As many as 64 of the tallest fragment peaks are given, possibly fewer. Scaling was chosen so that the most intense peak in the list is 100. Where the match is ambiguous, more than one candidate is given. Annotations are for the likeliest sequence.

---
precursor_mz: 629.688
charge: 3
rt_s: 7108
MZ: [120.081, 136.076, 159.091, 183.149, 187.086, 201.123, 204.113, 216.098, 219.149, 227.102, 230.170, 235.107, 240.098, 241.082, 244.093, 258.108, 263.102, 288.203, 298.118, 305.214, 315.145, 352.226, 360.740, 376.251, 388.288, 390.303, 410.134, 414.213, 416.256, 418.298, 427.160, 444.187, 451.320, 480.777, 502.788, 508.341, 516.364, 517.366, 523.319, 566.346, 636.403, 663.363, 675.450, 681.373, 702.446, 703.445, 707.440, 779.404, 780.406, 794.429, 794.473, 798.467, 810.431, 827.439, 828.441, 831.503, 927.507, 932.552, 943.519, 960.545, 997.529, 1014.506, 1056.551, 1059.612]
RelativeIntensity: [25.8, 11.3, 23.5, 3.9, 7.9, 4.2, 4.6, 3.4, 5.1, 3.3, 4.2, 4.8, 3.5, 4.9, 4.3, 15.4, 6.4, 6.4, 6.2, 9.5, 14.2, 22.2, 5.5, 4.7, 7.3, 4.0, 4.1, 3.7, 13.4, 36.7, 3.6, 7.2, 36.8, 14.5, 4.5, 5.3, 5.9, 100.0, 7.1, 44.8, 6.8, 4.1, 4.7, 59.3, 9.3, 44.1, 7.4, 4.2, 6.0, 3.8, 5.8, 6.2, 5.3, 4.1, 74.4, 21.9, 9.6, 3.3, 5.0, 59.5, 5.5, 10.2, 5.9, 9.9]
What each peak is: 120.081 F immonium, 159.091 W immonium, 235.107 internal FD-CO, 240.098 internal QE-H2O, 258.108 internal QE, 263.102 internal FD, 305.214 whole tag, 315.145 internal WQ, 390.303 a1, 414.213 internal VWQ, 418.298 b1, 444.187 internal WQE, 451.320 y1, 517.366 b2, 566.346 y2, 663.363 y3-H2O, 675.450 a3, 681.373 y3, 703.445 b3, 810.431 y4-H2O, 828.441 y4, 831.503 b4, 927.507 y5, 932.552 a5, 943.519 b5-NH3, 960.545 b5, 1056.551 y6, 1059.612 b6
Top candidate: (tmtpro)-IVWQEVFDDK(tmtpro) (near certain, 99%)
Modified residues: a TMTpro tag on the N-terminus and a TMTpro tag on K10; Elemental formula: C76[13C]14H137N15[15N]4O24; Calculated mass: 1886.0435 Da; Intensity explained: 73%; Backbone bonds with an ion: 9 of 9; Residues whose order the peaks leave open: none

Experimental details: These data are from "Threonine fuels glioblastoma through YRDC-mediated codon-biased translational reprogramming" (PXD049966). Sample from Homo sapiens. Recorded for this sample: strain: GSC456; material: glioblastoma stem cells; health: glioblastoma; fraction: 04. Proteolytic enzyme: trypsin. The peptide ions were fragmented by HCD; the mass spectrometer was Orbitrap Fusion Lumos.